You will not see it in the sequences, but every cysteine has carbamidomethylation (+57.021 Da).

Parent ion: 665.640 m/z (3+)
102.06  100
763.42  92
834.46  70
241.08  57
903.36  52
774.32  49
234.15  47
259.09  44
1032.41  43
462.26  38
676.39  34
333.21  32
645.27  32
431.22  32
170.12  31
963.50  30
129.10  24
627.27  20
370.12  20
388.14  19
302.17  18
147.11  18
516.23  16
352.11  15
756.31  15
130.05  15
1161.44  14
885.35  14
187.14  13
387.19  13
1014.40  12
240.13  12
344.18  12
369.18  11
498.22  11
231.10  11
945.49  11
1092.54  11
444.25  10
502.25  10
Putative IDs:
  KEEEEEEEEASK[hydroxyisobutyryl]EVSK, probability 0.90
Modified residues: hydroxyisobutyrylation on K12
Bond coverage: 13 of 15
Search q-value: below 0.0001
From protein: Alpha-internexin (Ina, P46660)
Position in protein: 448-463
Neutral mass: 1993.898 Da
Order not shown by the fragments: K1-E3
Peaks accounted for: 102.06 -> imm. E, 129.10 -> y_1-H2O, 147.11 -> y_1, 231.10 -> int EE-CO, 234.15 -> y_2, 240.13 -> b_2-H2O, 241.08 -> int EE-H2O, 259.09 -> int EE, 302.17 -> int SK[hydroxyisobutyryl], 333.21 -> y_3, 344.18 -> int K[hydroxyisobutyryl]E, 369.18 -> b_3-H2O, 370.12 -> int EEE-H2O, 387.19 -> b_3, 388.14 -> int EEE, 431.22 -> int SK[hydroxyisobutyryl]E, 444.25 -> y_4-H2O, 462.26 -> y_4, 498.22 -> b_4-H2O, 516.23 -> b_4, 627.27 -> b_5-H2O, 645.27 -> b_5, 676.39 -> y_5, 756.31 -> b_6-H2O, 763.42 -> y_6, 774.32 -> b_6, 834.46 -> y_7, 885.35 -> b_7-H2O, 903.36 -> b_7, 945.49 -> y_8-H2O, 963.50 -> y_8, 1014.40 -> b_8-H2O, 1032.41 -> b_8, 1092.54 -> y_9, 1161.44 -> b_9

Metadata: The sample was prepared from Mus musculus. Digestion of the proteins employed trypsin. Recorded with HCD fragmentation (instrument: Q Exactive Plus).